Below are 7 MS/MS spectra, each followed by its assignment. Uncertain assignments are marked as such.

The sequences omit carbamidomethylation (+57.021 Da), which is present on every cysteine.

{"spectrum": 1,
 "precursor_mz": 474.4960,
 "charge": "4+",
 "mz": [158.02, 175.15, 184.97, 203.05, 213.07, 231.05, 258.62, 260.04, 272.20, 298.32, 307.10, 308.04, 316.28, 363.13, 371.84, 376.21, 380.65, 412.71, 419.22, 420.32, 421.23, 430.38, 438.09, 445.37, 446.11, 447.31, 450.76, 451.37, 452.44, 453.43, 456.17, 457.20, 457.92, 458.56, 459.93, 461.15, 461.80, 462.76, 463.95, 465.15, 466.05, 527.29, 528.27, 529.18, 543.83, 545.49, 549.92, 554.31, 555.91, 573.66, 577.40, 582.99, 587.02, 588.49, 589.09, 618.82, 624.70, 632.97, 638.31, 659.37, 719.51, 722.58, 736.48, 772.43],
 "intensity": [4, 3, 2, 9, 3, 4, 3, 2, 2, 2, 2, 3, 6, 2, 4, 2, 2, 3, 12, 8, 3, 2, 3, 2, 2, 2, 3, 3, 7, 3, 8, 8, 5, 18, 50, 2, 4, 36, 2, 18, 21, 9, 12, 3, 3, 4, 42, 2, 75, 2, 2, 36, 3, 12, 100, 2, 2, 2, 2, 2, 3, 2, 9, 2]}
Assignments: none made
Peptide matches: no reliable match
Measured neutral mass: 1893.955 Da

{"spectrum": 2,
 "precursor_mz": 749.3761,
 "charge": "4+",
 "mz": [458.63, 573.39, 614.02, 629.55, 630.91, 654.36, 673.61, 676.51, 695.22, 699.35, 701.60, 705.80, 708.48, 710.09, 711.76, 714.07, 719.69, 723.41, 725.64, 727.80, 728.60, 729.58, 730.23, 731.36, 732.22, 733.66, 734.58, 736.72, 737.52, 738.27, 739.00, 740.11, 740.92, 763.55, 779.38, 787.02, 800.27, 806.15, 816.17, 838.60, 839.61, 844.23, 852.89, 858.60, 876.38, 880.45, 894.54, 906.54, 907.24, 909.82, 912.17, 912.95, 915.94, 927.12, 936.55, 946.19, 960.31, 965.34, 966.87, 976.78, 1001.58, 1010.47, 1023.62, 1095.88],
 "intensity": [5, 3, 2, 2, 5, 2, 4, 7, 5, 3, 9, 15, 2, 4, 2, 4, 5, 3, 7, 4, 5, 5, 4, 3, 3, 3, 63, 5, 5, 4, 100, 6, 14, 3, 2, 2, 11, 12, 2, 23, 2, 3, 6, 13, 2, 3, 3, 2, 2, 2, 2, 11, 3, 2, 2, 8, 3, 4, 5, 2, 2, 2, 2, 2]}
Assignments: none made
Peptide matches: no reliable match
Measured neutral mass: 2993.475 Da

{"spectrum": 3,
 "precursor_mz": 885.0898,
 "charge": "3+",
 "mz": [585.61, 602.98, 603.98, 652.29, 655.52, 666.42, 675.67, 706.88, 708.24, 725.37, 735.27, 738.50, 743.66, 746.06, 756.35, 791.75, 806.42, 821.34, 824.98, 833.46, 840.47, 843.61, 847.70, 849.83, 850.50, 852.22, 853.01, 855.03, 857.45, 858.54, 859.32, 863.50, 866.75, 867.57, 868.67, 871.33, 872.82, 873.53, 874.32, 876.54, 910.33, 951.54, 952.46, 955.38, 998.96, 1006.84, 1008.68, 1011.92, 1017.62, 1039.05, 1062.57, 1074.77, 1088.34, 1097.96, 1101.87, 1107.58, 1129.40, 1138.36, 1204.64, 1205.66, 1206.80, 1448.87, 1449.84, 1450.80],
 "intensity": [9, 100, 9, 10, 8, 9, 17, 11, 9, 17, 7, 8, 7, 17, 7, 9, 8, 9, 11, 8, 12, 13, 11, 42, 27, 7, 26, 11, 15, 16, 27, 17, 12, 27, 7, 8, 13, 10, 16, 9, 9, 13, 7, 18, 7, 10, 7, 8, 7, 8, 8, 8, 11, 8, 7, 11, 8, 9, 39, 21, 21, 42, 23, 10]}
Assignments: none made
Peptide matches: unknown
Measured neutral mass: 2652.248 Da

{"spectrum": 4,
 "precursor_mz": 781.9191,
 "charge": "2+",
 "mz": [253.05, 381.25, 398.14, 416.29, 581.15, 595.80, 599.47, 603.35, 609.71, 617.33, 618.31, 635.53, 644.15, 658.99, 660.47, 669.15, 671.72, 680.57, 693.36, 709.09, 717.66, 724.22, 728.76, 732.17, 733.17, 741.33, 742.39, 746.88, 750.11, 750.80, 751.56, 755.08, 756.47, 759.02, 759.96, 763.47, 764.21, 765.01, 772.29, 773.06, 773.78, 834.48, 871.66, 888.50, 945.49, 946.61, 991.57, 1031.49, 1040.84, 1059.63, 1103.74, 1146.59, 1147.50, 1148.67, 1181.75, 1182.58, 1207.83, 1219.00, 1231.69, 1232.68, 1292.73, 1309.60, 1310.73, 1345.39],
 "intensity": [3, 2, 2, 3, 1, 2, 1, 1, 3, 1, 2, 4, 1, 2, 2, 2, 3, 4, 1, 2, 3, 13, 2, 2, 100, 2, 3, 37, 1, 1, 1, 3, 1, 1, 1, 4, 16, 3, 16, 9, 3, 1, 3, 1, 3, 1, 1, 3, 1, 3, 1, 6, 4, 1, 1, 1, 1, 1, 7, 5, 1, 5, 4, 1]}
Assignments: none made
Peptide matches: none found
Measured neutral mass: 1561.824 Da

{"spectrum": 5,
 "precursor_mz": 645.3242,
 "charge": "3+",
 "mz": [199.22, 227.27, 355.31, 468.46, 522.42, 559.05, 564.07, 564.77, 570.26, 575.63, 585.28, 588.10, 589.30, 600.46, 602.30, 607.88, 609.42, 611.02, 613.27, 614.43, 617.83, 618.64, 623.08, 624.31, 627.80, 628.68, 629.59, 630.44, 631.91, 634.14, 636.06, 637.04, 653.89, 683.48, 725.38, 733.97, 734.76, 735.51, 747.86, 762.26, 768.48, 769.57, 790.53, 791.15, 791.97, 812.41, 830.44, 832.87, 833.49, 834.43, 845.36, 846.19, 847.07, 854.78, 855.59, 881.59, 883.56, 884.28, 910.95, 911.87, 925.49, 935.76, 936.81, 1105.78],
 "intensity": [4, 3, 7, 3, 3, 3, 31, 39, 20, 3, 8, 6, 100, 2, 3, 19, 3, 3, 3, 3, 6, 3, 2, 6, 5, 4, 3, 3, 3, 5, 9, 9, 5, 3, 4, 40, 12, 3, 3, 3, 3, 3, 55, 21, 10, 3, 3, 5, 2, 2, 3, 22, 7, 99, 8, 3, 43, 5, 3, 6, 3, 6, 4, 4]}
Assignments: none made
Peptide matches: unidentified
Measured neutral mass: 1932.951 Da

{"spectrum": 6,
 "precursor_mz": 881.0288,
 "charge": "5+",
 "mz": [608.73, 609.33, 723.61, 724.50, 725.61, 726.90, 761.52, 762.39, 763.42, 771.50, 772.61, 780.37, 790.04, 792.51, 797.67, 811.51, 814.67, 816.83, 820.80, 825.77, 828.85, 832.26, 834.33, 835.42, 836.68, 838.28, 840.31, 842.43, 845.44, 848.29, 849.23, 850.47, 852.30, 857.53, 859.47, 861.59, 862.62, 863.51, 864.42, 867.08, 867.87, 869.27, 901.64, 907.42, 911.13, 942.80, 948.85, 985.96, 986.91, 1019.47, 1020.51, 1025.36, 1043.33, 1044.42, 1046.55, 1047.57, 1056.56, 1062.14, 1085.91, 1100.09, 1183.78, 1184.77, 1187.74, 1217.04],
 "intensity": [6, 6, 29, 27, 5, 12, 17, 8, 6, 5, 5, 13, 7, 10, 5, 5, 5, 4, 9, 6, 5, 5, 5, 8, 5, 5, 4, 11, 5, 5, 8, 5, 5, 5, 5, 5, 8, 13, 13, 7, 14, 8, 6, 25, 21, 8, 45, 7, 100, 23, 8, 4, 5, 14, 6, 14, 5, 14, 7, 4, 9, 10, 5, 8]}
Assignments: none made
Peptide matches: not identified
Measured neutral mass: 4400.108 Da

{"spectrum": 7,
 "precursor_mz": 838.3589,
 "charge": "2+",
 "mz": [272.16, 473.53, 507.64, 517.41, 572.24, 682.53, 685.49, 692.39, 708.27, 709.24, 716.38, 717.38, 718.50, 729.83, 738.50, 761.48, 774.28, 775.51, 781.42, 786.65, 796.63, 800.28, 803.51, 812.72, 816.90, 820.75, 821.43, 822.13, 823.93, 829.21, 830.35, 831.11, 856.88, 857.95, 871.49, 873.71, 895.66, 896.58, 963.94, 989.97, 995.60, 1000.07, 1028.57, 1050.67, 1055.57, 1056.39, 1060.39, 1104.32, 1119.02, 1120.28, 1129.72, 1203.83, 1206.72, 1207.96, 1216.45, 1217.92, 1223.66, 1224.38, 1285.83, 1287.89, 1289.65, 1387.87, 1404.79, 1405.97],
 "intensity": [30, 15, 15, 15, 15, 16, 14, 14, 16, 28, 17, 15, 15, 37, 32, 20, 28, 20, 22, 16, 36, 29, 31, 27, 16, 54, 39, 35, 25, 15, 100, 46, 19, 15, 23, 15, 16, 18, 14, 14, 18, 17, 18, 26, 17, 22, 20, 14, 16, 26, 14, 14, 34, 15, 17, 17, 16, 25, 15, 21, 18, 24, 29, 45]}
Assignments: none made
Peptide matches: none found
Measured neutral mass: 1674.703 Da

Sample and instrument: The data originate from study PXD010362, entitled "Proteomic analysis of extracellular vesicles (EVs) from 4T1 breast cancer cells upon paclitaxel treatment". This sample is of Mus musculus origin. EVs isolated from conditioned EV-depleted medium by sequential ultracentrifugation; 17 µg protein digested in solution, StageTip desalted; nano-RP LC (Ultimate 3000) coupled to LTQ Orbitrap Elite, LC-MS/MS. The instrument was LTQ Orbitrap Elite. Expect fragment mass errors of up to 0.5 m/z.